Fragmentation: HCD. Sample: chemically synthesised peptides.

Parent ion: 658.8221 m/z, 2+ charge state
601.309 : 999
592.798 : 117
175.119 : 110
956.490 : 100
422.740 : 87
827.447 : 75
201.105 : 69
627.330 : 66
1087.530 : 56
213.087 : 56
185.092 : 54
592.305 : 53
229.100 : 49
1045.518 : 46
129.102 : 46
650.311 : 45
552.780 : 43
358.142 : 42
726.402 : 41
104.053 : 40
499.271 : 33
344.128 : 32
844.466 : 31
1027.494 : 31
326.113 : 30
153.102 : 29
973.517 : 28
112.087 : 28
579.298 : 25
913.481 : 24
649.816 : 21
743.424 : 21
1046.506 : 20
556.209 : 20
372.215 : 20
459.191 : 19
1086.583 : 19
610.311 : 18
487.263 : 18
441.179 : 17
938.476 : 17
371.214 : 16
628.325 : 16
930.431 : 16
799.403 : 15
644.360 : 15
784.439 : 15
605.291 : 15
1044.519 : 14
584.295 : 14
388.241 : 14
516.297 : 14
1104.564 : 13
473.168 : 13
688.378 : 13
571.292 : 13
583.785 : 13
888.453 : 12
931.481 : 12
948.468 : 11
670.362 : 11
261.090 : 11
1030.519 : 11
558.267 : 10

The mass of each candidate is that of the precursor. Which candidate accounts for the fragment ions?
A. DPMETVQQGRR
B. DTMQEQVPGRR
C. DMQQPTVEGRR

Chosen: A (DPMETVQQGRR). The b and y ion matches total 16 for A, 3 for B and 3 for C.

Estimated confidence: near certain, 99%
Matched peaks: 601.31 = y10++, 592.80 = y10-NH3++, 175.12 = y1, 956.49 = y8-NH3, 422.74 = y7++, 827.45 = y7-NH3, 201.11 = int(PM-CO), 627.33 = y5-NH3, 1087.53 = y9-NH3, 213.09 = b2, 185.09 = a2, 592.31 = y10-H2O++, 229.10 = int(PM), 650.31 = p-NH3++, 552.78 = y9++, 358.14 = int(PME), 726.40 = y6-NH3, 104.05 = imm(M), 499.27 = y4-NH3, 344.13 = b3, 844.47 = y7, 326.11 = b3-H2O, 973.52 = y8, 112.09 = imm(R-NH3), 649.82 = p-H2O++, 743.42 = y6, 556.21 = b5-H2O, 372.22 = y6++, 459.19 = int(PMET), 487.26 = y8++, 371.21 = y3-NH3, 644.36 = y5, 388.24 = y3, 516.30 = y4, 1104.56 = y9, 473.17 = b4, 261.09 = int(ME)